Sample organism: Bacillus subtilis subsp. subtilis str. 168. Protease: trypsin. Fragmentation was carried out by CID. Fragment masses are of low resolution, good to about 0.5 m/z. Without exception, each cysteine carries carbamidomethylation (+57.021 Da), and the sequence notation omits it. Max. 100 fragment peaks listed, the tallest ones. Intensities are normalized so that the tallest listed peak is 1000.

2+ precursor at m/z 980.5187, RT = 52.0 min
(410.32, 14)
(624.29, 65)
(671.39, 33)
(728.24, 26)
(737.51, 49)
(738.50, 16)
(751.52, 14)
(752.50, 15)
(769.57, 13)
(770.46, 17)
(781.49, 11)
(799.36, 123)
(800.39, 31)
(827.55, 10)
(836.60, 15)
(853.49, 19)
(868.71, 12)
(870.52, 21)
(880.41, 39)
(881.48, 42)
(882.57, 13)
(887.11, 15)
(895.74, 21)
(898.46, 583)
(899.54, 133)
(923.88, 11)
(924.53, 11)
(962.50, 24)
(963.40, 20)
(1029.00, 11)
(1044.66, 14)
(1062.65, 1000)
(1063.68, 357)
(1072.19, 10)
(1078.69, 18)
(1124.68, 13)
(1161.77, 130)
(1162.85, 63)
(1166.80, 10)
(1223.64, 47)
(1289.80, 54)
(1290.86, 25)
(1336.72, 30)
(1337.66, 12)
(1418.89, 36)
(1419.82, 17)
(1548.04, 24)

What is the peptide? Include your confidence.
AVLEEEQVPEVLSTFAAK (confidence 99%)

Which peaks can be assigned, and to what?
624.29 y6, 671.39 b6, 737.51 y7, 738.50 y7 M+1, 799.36 b7, 800.39 b7 M+1, 870.52 a8, 880.41 b8-H2O, 881.48 b8-NH3, 882.57 b8-NH3 M+1, 895.74 y16^2, 898.46 b8, 899.54 b8 M+1, 1062.65 y10, 1063.68 y10 M+1, 1161.77 y11, 1162.85 y11 M+1, 1223.64 b11, 1289.80 y12, 1290.86 y12 M+1, 1336.72 b12, 1337.66 b12 M+1, 1418.89 y13, 1419.82 y13 M+1, 1548.04 y14

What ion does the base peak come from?
mz=1062.65; ion=y10; description=the last 10 residues (PEVLSTFAAK), charge 1+

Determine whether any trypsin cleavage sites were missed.
Count: 0.